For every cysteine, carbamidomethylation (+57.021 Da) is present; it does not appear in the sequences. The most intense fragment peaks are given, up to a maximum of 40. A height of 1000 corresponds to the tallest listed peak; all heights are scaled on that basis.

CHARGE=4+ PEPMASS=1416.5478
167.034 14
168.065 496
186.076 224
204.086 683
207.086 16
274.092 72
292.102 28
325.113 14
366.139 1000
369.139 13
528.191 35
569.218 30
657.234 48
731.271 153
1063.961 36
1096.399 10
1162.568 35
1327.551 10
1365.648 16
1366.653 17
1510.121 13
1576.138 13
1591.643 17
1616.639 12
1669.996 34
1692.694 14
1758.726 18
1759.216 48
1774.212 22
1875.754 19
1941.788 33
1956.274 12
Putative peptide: none found

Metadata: The sample was digested using trypsin. The data were collected using HCD fragmentation.